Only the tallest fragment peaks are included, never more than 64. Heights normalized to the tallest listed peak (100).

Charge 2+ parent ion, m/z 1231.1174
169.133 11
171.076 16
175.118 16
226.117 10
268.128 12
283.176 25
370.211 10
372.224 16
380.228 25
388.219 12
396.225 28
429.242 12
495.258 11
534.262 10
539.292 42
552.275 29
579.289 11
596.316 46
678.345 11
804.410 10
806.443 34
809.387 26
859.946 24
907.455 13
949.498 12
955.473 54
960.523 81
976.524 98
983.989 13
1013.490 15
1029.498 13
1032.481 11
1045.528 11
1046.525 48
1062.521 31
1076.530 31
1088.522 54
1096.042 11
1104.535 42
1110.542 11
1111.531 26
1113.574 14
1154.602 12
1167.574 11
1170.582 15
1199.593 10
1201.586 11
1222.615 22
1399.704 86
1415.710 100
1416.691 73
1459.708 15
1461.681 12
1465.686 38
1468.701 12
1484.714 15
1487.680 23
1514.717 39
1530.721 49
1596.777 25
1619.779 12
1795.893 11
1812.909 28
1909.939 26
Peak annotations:
- P[Oxidation]G internal, 171.076
- y1+, 175.118
- P[Oxidation]GP internal, 268.128
- PGK internal, 283.176
- PPGK internal, 380.228
- b6+, 495.258
- b7-H2O+, 534.262
- y5+, 539.292
- b7+, 552.275
- y6-NH3+, 579.289
- y6+, 596.316
- y8+, 806.443
- y20++, 955.473
- y10+, 976.524
- y21++, 983.989
- b12-NH3+, 1029.498
- b12+, 1046.525
- y24-NH3++, 1096.042
- y24++, 1104.535
- y11+, 1113.574
- y12+, 1170.582
- parent-NH3++, 1222.615
- y15+, 1415.710
- b17-NH3+, 1468.701
- y16+, 1530.721
- y19-NH3+, 1795.893
- y19+, 1812.909
- y20+, 1909.939
Plausible peptides:
1. GPVGPSGPPGKDGTSGHP[Oxidation]GPIGPP[Oxidation]GPR - 60%
2. GPVGPSGPP[Oxidation]GKDGTSGHPGPIGPP[Oxidation]GPR - 5%
3. anything else - 35%
Measured neutral mass: 2460.220 Da

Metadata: In terms of species, the sample is from Homo sapiens. Sample conditions: material: skin, inner arm (sun-protected); extract: insoluble ECM fraction (CNBr digest). Proteolytic enzyme: trypsin. The spectra come from LTQ Orbitrap Velos, and fragmentation was by HCD.